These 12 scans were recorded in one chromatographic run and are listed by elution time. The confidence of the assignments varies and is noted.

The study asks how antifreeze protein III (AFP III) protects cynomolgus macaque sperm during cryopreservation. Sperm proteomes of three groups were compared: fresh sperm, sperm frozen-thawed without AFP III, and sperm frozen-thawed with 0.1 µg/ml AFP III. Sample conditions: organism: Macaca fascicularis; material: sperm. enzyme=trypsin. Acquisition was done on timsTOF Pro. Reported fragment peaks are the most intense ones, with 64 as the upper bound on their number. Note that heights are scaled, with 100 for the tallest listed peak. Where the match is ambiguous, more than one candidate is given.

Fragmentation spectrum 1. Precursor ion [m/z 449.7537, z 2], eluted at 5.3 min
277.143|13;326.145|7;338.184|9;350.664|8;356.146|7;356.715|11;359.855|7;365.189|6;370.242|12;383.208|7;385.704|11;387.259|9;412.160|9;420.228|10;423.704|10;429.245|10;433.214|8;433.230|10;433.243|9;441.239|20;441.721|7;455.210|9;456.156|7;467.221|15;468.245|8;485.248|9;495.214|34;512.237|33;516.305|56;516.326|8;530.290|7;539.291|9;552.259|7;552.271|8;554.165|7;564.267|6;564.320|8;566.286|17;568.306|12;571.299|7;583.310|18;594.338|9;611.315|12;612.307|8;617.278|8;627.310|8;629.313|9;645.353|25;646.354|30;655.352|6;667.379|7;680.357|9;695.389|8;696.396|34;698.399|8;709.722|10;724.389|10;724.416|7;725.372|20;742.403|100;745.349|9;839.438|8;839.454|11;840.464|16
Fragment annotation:
365.189 → b3-H2O
370.242 → y3-NH3
383.208 → b3
441.239 → precursor-NH3++
455.210 → int PEEV
495.214 → b4-NH3
512.237 → b4
516.305 → y4
611.315 → b5
645.353 → y5
696.396 → a6
724.389 → b6
725.372 → y6-NH3
742.403 → y6
Candidates, best first:
* RPEEVLR (confidence 0.99)
PTMs: none | Matched intensity: 44%

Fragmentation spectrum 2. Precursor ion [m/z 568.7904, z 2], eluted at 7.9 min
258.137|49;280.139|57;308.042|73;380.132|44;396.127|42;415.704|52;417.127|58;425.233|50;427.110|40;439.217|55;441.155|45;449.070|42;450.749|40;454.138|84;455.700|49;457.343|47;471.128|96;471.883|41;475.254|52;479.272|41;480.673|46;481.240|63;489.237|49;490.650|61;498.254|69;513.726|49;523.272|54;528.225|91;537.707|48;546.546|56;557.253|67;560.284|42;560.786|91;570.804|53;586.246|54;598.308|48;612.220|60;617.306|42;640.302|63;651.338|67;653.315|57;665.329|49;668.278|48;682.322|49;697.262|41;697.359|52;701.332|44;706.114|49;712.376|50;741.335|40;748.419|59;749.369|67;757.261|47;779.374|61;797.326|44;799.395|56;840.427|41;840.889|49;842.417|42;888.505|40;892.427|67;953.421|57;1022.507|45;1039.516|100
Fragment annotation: nothing assigned
Candidates, best first: unknown

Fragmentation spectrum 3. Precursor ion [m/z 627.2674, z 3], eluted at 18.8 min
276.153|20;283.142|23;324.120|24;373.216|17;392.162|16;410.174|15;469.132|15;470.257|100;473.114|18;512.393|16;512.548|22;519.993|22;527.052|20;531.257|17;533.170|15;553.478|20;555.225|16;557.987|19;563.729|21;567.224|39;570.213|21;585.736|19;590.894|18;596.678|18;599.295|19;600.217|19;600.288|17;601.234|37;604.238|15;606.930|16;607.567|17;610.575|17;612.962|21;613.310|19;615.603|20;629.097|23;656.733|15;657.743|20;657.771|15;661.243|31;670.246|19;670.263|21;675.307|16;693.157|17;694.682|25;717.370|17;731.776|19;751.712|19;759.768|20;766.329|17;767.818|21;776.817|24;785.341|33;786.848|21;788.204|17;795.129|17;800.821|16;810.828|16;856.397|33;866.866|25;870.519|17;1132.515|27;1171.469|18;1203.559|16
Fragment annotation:
276.153 → y2
283.142 → a2
470.257 → y4
599.295 → y5
776.817 → y13-NH3++
785.341 → y13++
856.397 → y7
866.866 → y14++
1132.515 → y9
1203.559 → y10
Candidates, best first:
* FYN(+0.98)NHAFEEQEPPEK (confidence 0.50)
* FYNN(+0.98)HAFEEQEPPEK (confidence 0.45)

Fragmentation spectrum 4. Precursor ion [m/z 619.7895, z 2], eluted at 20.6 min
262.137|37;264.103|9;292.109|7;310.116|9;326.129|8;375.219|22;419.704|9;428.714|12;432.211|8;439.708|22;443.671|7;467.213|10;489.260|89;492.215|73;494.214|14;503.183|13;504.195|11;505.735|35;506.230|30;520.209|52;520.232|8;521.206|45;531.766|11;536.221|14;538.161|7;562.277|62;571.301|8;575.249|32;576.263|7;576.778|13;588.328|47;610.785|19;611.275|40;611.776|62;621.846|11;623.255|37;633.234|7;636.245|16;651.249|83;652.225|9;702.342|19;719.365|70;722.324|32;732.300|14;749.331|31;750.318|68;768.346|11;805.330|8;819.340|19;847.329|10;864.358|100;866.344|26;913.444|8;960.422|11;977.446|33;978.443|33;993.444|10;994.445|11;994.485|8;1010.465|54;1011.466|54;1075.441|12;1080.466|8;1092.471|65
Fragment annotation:
262.137 → y2
326.129 → b3
375.219 → y3
419.704 → y7-H2O++
428.714 → y7++
489.260 → y4
492.215 → a5
505.735 → y9++
520.209 → b5
562.277 → y10++
571.301 → y5-NH3
588.328 → y5
610.785 → precursor-H2O++
611.275 → precursor-NH3++
623.255 → a6
633.234 → b6-H2O
651.249 → b6
702.342 → y6-NH3
719.365 → y6
722.324 → a7
732.300 → b7-H2O
750.318 → b7
847.329 → b8-NH3
864.358 → b8
913.444 → y8
960.422 → b9-NH3
977.446 → b9
978.443 → b9 isotope
993.444 → y9-NH3
994.445 → y9-NH3 isotope
1010.465 → y9
1011.466 → y9 isotope
1075.441 → b10-NH3
1092.471 → b10
Candidates, best first:
* DID(-18.01)GHMVNLDK (confidence 0.90)
PTMs: dehydration on D3 | Matched intensity: 72%

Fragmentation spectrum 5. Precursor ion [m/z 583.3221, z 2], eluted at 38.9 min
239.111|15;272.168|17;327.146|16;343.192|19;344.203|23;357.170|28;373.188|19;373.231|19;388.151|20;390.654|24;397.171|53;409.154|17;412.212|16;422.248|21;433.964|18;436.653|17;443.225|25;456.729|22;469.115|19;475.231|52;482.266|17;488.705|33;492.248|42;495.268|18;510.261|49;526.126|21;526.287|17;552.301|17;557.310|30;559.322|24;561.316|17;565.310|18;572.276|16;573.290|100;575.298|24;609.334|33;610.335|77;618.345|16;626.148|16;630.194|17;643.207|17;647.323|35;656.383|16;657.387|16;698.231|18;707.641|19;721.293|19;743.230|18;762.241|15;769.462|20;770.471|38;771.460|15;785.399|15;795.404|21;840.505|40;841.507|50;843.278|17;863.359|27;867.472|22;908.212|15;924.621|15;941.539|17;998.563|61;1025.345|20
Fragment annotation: nothing assigned
Candidates, best first: unidentified

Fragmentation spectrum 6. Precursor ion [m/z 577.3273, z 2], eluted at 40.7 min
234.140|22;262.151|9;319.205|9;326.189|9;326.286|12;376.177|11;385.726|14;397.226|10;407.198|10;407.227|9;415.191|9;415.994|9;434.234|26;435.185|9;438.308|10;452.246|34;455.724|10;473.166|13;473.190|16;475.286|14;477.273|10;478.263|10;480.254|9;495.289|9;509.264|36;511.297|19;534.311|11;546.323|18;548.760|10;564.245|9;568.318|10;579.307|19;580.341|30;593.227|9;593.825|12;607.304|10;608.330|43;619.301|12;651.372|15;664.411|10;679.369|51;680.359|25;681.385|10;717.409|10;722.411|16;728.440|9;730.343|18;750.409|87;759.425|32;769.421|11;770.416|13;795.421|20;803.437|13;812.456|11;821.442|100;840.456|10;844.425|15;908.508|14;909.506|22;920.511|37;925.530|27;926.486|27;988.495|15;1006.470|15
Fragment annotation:
234.140 → y2
407.227 → y10-NH3++
434.234 → b5-H2O
452.246 → b5
475.286 → y5
509.264 → b6
546.323 → y6
568.318 → precursor-H2O++
580.341 → a7
608.330 → b7
651.372 → a8
679.369 → b8
722.411 → a9
750.409 → b9
759.425 → y9
803.437 → b10-H2O
812.456 → y10-H2O
821.442 → b10
920.511 → b11
925.530 → y11-H2O
Candidates, best first:
* D(-18.01)LLAGGVAAAVSK (confidence 0.60)

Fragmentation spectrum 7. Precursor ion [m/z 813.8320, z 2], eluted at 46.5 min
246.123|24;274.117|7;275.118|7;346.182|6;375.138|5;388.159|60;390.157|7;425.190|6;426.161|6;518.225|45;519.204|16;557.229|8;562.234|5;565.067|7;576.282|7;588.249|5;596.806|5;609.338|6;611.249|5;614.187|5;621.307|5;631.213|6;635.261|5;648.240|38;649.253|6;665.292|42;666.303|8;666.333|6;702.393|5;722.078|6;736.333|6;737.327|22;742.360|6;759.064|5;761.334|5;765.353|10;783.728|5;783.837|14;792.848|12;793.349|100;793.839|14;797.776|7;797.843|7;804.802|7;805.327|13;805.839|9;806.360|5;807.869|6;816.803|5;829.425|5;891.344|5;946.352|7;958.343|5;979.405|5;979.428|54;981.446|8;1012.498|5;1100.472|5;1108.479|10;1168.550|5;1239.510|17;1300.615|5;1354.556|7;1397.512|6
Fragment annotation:
246.123 → a2
274.117 → b2
346.182 → y3
388.159 → b3
518.225 → y5
519.204 → b4
611.249 → y11-H2O++
631.213 → b5-NH3
648.240 → b5
665.292 → y6
736.333 → y7
793.349 → y8
805.327 → precursor-NH3++
891.344 → b7
979.428 → y9
1108.479 → y10
1239.510 → y11
Candidates, best first:
* C(+57.02)INMEWGAFGDNGR (confidence 0.99)
PTMs: carbamidomethylation on C1 | Matched intensity: 58% | Peptide ends: one end was not made by the enzyme

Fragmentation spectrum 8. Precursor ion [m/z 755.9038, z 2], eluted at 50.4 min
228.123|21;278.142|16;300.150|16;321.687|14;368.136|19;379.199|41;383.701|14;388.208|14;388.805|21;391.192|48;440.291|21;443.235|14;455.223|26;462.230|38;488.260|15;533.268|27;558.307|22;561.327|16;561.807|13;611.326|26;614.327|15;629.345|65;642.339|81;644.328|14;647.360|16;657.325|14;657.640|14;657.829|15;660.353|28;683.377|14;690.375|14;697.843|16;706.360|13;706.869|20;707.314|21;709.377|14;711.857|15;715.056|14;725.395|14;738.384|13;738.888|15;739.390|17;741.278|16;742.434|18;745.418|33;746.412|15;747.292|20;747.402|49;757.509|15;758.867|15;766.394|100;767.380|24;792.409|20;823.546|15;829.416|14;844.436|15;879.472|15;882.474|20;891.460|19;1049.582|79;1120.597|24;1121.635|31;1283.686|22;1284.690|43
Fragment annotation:
379.199 → y3
383.701 → y6++
388.208 → int LHH
391.192 → b3
462.230 → b4
558.307 → b10-NH3++
611.326 → y5-H2O
614.327 → b6-H2O
629.345 → y5
642.339 → y11++
706.360 → y12++
745.418 → b7
747.402 → precursor-NH3++
766.394 → y6
879.472 → y7
882.474 → b8
1049.582 → y9
1120.597 → y10
1283.686 → y11
Candidates, best first:
* VQYAGLLHHLTMK (confidence 0.99)
PTMs: none | Matched intensity: 47% | Peptide ends: one end was not made by the enzyme

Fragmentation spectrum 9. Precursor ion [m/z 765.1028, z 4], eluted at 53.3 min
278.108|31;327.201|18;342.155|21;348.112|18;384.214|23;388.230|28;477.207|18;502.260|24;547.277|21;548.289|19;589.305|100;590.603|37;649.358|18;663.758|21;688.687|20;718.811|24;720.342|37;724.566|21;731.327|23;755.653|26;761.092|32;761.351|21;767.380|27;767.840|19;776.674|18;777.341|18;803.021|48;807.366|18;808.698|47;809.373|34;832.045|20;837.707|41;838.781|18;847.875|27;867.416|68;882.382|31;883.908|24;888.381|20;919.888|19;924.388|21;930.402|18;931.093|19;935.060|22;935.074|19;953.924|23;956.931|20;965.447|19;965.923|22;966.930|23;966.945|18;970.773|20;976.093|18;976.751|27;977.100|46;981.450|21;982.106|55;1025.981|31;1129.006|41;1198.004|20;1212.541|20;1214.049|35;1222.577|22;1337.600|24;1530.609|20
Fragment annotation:
342.155 → int GHF
547.277 → b5
589.305 → y5
720.342 → y6
808.698 → y20+++
837.707 → y21+++
867.416 → y7
883.908 → b16++
956.931 → b17-NH3++
965.447 → b17++
981.450 → y8
982.106 → y25+++
1212.541 → y20++
1337.600 → y22++
Candidates, best first:
* LGVNYSPAVHRPC(+57.02)AEDYFNFMGHFTK (confidence 0.90)
PTMs: carbamidomethylation on C13 | Matched intensity: 30%

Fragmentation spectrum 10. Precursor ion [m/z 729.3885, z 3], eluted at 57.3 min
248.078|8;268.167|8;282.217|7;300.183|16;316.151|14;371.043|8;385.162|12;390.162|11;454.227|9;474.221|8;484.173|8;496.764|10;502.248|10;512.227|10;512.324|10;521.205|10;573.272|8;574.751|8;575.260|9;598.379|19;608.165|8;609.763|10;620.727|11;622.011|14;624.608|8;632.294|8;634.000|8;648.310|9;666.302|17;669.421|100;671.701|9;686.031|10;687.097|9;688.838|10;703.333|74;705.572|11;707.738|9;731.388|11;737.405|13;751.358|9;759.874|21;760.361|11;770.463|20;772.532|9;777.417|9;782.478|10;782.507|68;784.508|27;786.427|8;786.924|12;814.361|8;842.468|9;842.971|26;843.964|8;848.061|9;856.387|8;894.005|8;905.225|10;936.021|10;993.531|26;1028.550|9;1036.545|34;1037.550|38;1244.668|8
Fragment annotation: nothing assigned
Candidates, best first: unidentified

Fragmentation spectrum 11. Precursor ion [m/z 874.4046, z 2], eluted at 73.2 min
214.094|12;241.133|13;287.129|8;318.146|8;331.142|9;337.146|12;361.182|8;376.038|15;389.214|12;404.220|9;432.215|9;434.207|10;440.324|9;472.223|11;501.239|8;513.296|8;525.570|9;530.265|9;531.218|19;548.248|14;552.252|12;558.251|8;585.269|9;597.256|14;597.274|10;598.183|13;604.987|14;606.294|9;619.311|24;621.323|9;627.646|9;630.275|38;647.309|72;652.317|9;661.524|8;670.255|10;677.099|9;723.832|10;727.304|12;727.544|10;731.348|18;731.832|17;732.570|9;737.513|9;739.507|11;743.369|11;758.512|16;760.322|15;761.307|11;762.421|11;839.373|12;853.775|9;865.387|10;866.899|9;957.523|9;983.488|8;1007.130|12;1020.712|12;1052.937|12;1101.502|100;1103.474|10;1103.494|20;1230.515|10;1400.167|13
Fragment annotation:
434.207 → b4
531.218 → b5-NH3
548.248 → b5
597.274 → y5
647.309 → b6
652.317 → int PMLYF
731.348 → y12++
760.322 → y6
1101.502 → y9
Candidates, best first:
* ASQFNVPMLYFMGDK (confidence 0.75)

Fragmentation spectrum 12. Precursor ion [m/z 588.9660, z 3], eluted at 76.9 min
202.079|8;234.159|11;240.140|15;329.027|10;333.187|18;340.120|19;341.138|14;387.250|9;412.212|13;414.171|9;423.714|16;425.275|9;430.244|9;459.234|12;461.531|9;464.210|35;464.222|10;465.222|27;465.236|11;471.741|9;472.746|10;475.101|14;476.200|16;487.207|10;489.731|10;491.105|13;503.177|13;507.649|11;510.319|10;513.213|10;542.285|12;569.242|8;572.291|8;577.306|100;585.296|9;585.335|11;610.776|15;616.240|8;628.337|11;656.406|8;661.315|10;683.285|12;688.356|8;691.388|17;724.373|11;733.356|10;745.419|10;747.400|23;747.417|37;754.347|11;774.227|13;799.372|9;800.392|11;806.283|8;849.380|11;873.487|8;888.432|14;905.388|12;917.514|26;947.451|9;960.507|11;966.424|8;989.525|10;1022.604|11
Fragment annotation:
202.079 → b2
333.187 → y3
341.138 → b4-NH3
464.222 → y4
569.242 → b6-NH3
577.306 → y5
683.285 → b7-H2O
747.417 → y7
905.388 → b9
917.514 → y9
Candidates, best first:
* SNVGVEDFGLGLLMASR (confidence 0.90)
PTMs: none | Matched intensity: 27% | Peptide ends: one end was not made by the enzyme